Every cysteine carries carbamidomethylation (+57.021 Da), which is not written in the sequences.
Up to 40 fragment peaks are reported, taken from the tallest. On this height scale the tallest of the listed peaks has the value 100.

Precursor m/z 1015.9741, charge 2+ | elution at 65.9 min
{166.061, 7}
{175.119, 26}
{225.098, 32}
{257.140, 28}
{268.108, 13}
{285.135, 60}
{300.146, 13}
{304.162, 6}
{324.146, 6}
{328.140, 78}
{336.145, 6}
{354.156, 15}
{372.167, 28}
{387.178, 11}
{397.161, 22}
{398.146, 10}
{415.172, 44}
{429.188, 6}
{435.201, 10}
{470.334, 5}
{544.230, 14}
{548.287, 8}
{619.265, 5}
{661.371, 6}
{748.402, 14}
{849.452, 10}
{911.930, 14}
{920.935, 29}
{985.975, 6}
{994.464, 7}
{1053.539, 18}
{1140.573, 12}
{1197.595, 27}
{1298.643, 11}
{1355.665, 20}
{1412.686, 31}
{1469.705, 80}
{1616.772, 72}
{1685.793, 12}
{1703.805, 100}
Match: (+43.01)-FHSFGGGTGSGFTSLLMER (prob. 0.99)
Modified residues: carbamylation on the N-terminus; Molecular formula: C89H131N25O28S; Monoisotopic mass: 2029.9316 Da; Intensity explained: 84%; Bonds covered: 17 of 18; Order not fixed by the main ion series: G11-F12
Assigned peaks:
- 175.12: y1
- 304.16: y2
- 435.20: y3
- 548.29: y4
- 661.37: y5
- 748.40: y6
- 849.45: y7
- 1053.54: y9
- 1140.57: y10
- 1197.60: y11
- 1298.64: y12
- 1355.67: y13
- 1412.69: y14
- 1469.71: y15
- 1616.77: y16
- 1703.81: y17
- 920.94: y18²⁺
- 328.14: b2
- 415.17: b3
- 619.27: b5
- 1685.79: y17-H2O
- 911.93: y18-H2O²⁺
- 397.16: b3-H2O
- 544.23: b4-H2O
- 300.15: a2
- 387.18: a3
- 225.10: int HS
- 354.16: int HSF-H2O
- 372.17: int HSF
- 429.19: int HSFG

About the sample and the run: The sample was prepared from Homo sapiens. Sample conditions: clinical group: histologically normal; time: adult; material: monocytes; extract: basic reversed-phase peptide fractionation; method: basic reversed-phase fractionation, LTQ Orbitrap Elite; fraction: 05. The fragments were produced by HCD.